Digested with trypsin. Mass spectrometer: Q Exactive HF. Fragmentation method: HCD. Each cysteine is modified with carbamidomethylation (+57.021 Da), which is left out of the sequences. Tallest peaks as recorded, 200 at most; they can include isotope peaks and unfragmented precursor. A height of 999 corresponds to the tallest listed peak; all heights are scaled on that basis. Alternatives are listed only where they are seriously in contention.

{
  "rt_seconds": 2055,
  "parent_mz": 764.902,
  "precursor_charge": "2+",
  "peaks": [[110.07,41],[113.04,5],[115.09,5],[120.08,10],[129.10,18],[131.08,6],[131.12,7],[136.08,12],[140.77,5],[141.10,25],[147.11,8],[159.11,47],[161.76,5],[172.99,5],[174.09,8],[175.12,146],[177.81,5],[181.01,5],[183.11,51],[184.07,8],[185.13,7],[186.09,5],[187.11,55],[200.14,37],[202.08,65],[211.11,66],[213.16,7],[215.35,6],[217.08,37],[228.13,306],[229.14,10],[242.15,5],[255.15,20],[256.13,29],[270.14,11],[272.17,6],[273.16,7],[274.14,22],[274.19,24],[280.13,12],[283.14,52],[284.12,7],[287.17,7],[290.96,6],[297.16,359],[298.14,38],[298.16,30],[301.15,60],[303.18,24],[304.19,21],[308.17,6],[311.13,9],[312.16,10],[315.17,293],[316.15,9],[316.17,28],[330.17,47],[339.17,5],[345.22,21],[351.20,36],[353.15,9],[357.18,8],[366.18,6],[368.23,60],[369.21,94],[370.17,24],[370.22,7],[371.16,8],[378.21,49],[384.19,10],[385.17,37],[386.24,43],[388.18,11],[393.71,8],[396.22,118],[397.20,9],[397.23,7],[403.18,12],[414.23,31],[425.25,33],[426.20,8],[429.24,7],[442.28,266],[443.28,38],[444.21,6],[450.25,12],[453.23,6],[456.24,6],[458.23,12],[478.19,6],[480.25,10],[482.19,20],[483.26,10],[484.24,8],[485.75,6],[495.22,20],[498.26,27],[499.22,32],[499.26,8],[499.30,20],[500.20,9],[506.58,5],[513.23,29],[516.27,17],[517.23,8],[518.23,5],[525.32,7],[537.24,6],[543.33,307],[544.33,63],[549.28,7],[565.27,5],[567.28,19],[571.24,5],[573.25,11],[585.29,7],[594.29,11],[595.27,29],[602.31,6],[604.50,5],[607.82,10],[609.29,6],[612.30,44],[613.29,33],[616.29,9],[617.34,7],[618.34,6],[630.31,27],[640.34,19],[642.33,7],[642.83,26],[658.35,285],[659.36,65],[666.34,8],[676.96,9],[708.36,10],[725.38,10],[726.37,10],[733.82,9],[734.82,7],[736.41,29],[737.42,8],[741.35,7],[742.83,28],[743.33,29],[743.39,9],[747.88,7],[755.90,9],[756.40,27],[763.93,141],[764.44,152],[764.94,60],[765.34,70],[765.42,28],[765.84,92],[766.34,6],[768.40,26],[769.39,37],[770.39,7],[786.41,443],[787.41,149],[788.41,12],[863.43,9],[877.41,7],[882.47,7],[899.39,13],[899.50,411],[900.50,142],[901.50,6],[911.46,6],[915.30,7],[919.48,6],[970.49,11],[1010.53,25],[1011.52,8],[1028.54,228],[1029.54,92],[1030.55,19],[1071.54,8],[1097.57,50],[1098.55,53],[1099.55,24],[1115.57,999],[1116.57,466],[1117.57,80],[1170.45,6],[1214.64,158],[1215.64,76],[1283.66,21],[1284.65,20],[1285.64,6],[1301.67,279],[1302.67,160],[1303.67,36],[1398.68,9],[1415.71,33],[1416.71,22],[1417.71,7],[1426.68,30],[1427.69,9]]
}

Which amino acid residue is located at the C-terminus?
The residue is arginine (R).

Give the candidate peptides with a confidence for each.
INSVSELQDTPAVR
How sure: 0.99

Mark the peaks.
159.11 is internal-SV-CO, 174.09 is internal-NS-CO, 175.12 is y_1, 184.07 is internal-NS-H2O, 187.11 is internal-SV, 200.14 is a_2, 202.08 is internal-NS, 211.11 is b_2-NH3, 217.08 is internal-SE, 228.13 is b_2, 229.14 is b_2 iso1, 242.15 is internal-LQ, 256.13 is internal-SVS-H2O, 270.14 is internal-TPA, 274.14 is internal-SVS, 274.19 is y_2, 283.14 is internal-NSV-H2O, 287.17 is a_3, 297.16 is b_3-H2O, 298.14 is b_3-NH3, 298.16 is b_3-H2O iso1, 301.15 is internal-NSV, 312.16 is internal-SEL-H2O, 315.17 is b_3, 316.15 is internal-VSE, 316.17 is b_3 iso1, 330.17 is internal-SEL, 345.22 is y_3, 357.18 is internal-LQD, 369.21 is internal-TPAV, 370.22 is internal-TPAV iso1, 385.17 is internal-DTPA, 386.24 is a_4, 388.18 is internal-NSVS, 393.71 is y_7^2, 396.22 is b_4-H2O, 397.20 is b_4-NH3, 397.23 is b_4-H2O iso1, 403.18 is internal-SVSE, 414.23 is b_4, 425.25 is y_4-NH3, 429.24 is internal-VSEL, 442.28 is y_4, 443.28 is y_4 iso1, 450.25 is y_8^2, 458.23 is internal-SELQ, 483.26 is b_5-H2O, 484.24 is b_5-NH3, 525.32 is y_5-H2O, 543.33 is y_5, 544.33 is y_5 iso1, 549.28 is y_10-H2O^2, 602.31 is a_6, 607.82 is y_11^2, 612.30 is b_6-H2O, 613.29 is b_6-NH3, 630.31 is b_6, 640.34 is y_6-H2O, 642.33 is y_12-H2O^2, 658.35 is y_6, 659.36 is y_6 iso1, 708.36 is y_13^2, 725.38 is b_7-H2O, 726.37 is b_7-NH3, 743.39 is b_7, 755.90 is prec-H2O^2, 768.40 is y_7-H2O, 769.39 is y_7-NH3, 770.39 is y_7-NH3 iso1, 786.41 is y_7, 787.41 is y_7 iso1, 788.41 is y_7 iso2, 882.47 is y_8-NH3, 899.50 is y_8, 900.50 is y_8 iso1, 901.50 is y_8 iso2, 1010.53 is y_9-H2O, 1011.52 is y_9-NH3, 1028.54 is y_9, 1029.54 is y_9 iso1, 1030.55 is y_9 iso2, 1097.57 is y_10-H2O, 1098.55 is y_10-NH3, 1099.55 is y_10-NH3 iso1, 1115.57 is y_10, 1116.57 is y_10 iso1, 1117.57 is y_10 iso2, 1214.64 is y_11, 1215.64 is y_11 iso1, 1283.66 is y_12-H2O, 1284.65 is y_12-H2O iso1, 1301.67 is y_12, 1302.67 is y_12 iso1, 1303.67 is y_12 iso2, 1398.68 is y_13-NH3, 1415.71 is y_13, 1416.71 is y_13 iso1, 1417.71 is y_13 iso2

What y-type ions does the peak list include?
y1, y2, y3, y4, y5, y6, y7, y8, y9, y10, y11, y12 and y13.

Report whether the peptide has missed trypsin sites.
No missed cleavages.